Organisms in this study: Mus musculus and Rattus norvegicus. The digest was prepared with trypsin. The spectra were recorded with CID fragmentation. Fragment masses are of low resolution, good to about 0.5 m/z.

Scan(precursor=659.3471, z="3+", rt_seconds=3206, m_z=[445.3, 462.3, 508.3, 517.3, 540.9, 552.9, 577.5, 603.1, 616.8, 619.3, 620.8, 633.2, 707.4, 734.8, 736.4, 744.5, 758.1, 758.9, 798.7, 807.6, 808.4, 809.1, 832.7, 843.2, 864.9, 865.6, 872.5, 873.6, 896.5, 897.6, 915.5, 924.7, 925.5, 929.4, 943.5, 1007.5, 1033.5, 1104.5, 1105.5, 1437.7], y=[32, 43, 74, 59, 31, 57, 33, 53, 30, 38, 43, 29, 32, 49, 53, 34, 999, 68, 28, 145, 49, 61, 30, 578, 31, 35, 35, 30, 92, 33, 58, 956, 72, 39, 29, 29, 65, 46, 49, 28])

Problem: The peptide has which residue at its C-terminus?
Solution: Lysine, written K.

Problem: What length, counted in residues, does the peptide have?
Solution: 17 residues.

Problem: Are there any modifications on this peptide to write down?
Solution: Yes, as follows: carbamidomethylation on C11.

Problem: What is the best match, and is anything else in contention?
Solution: KYAVPALEAHC(cam)VEFLTK
Assignment confidence: 99%
Other possibilities: none close

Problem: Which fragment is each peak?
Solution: 445.3 -> b4-NH3, 462.3 -> b4, 508.3 -> y4, 517.3 -> y8(2+), 540.9 -> b10(2+), 552.9 -> y9(2+), 619.3 -> y5-H2O, 620.8 -> b11(2+), 734.8 -> b13(2+), 736.4 -> y6, 758.1 -> y13(2+), 807.6 -> y14(2+), 808.4 -> b14(2+), 843.2 -> y15(2+), 864.9 -> b15(2+), 872.5 -> b8, 896.5 -> y7, 897.6 -> y7 M+1, 924.7 -> y16(2+), 943.5 -> b9, 1033.5 -> y8, 1104.5 -> y9

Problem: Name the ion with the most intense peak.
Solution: The ion y13(2+) gives the peak at m/z 758.1; it corresponds to the last 13 residues (PALEAHCVEFLTK), charge 2+.

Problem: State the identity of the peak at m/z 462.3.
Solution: The peak at m/z 462.3 belongs to b4, i.e. the first 4 residues (KYAV), charge 1+.